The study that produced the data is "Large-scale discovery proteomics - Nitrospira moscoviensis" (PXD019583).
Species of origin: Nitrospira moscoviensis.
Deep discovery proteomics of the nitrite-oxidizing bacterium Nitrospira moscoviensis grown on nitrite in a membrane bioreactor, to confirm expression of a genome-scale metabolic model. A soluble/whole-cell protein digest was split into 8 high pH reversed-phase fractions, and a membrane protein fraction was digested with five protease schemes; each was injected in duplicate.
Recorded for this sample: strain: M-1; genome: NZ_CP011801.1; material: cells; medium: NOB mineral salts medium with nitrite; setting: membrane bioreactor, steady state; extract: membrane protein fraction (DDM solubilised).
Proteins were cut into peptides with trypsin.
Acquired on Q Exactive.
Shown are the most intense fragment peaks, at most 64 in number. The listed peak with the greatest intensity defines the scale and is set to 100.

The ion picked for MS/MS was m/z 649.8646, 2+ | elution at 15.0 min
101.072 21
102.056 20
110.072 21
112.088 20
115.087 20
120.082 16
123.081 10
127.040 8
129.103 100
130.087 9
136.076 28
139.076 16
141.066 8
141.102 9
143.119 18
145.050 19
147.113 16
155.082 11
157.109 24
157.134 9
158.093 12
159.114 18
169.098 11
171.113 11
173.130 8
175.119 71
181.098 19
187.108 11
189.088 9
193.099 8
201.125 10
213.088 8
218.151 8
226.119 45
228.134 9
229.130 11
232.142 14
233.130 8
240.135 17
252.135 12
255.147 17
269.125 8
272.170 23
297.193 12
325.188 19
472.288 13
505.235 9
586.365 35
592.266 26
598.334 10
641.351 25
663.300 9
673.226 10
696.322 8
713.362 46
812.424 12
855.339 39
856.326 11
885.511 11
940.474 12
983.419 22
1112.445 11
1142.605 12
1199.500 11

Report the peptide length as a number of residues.
Residues: 11.

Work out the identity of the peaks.
175.119: y(1) | 586.365: y(5) | 885.511: y(8) | 1142.605: y(10) | 598.334: b(5) | 713.362: b(6) | 812.424: b(7) | 940.474: b(8) | 157.109: y(1)-H2O | 158.093: y(1)-NH3 | 229.130: y(2)-NH3 | 696.322: b(6)-NH3 | 641.351: precursor-NH3++ | 101.072: immonium Q | 102.056: immonium E | 112.088: immonium R-NH3

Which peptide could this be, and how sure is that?
RQELADVQIAR (0.99)

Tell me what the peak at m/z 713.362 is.
That peak, m/z 713.362, is b(6): the first 6 residues (RQELAD), charge 1+.